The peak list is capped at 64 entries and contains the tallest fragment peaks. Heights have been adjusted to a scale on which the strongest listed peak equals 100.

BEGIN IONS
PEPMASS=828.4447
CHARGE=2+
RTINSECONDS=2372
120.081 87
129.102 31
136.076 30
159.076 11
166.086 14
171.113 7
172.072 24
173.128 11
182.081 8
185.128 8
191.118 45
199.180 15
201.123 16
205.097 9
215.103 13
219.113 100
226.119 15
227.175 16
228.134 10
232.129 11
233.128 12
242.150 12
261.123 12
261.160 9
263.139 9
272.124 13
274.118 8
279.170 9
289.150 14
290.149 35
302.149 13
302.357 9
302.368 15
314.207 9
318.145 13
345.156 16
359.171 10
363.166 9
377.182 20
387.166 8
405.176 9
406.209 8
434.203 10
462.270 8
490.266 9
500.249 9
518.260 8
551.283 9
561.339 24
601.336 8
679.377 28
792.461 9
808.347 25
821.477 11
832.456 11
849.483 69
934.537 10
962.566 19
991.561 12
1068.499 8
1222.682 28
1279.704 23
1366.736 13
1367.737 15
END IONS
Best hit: FAASGPYIGLKYVGNV (99%)
Modifications: none
Elemental formula: C79H118N18O21
Precursor mass error: +1.8 ppm
Matched intensity: 65%
Bond coverage: 11 of 15
Neutral mass: 1654.875 Da
Peptide ends: one end was not made by the enzyme
Order not shown by the fragments: F1-A2, P6-Y7, Y12-V13, N15-V16
Labelled peaks:
- 232.129: y2
- 289.150: y3
- 551.283: y5
- 679.377: y6
- 792.461: y7
- 849.483: y8
- 962.566: y9
- 1222.682: y11
- 1279.704: y12
- 1366.736: y13
- 219.113: b2
- 290.149: b3
- 377.182: b4
- 434.203: b5
- 1367.737: b13
- 215.103: y2-NH3
- 272.124: y3-NH3
- 832.456: y8-NH3
- 359.171: b4-H2O
- 191.118: a2
- 406.209: a5
- 159.076: int(AS)
- 171.113: int(IG)
- 172.072: int(GN)
- 233.128: int(PY-CO)
- 261.123: int(PY)
- 263.139: int(YV)
- 318.145: int(GPY)
- 405.176: int(SGPY)
- 462.270: int(GLKY)
- 120.081: imm(F)
- 136.076: imm(Y)

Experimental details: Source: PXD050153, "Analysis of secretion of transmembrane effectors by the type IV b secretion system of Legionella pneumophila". Taxon: Legionella pneumophila. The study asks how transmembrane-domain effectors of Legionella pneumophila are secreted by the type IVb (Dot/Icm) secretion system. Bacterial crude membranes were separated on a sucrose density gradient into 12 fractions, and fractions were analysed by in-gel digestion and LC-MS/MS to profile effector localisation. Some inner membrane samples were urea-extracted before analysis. Digestion was done with trypsin. Fragmentation by HCD; spectra measured on Q Exactive.